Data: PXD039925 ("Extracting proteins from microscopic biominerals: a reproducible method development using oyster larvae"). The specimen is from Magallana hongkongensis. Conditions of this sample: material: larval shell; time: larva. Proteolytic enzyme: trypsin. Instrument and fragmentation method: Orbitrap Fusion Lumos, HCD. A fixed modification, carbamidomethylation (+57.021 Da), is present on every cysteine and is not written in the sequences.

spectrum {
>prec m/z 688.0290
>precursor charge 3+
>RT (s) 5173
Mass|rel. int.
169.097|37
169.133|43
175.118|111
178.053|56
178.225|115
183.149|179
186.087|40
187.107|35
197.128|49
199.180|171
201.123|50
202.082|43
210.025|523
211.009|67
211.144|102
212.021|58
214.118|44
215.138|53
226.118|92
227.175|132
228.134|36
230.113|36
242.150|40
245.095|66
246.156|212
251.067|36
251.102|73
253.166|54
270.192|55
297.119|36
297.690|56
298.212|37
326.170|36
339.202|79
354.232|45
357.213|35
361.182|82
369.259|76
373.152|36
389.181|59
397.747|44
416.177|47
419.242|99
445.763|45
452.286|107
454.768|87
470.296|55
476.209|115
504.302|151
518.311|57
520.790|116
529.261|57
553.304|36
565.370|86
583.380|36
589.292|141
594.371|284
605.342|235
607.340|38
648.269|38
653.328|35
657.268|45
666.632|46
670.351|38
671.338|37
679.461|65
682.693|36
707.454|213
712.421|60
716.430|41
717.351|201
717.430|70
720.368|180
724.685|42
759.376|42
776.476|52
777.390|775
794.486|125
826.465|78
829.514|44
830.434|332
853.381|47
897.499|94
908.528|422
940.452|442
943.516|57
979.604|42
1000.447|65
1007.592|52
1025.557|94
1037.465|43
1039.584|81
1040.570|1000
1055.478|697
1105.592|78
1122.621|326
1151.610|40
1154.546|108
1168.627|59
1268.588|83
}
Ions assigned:
ion	m/z
y1	175.118
y3	419.242
y4	518.311
y5	605.342
y6	720.368
y7	777.390
y8	940.452
y9	1055.478
y10	1154.546
y11	1268.588
b2	270.192
b3	369.259
b5	594.371
b5++	297.690
b6	707.454
b6++	354.232
b7	794.486
b7++	397.747
b8	908.528
b8++	454.768
b9	1007.592
b9++	504.302
b10	1122.621
y7-H2O	759.376
y9-H2O	1037.465
b2-NH3	253.166
b7-H2O	776.476
b8-H2O++	445.763
b10-NH3	1105.592
b10-NH3++	553.304
a6	679.461
a9	979.604
internal SV-H2O	169.097
internal VP-CO	169.133
internal SV	187.107
internal VP	197.128
internal LS	201.123
internal SN	202.082
internal NV	214.118
internal PQ	226.118
internal QL	242.150
internal PQL	339.202
internal SNVD	416.177
Top candidate: LRVPQLSNVDYGDSVMLR
Certainty: very strong, 99%
Chemical formula: C89H148N26O28S | Intensity explained: 50% | Bonds covered: 14 of 17 | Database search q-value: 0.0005 | Observed mass: 2061.065 Da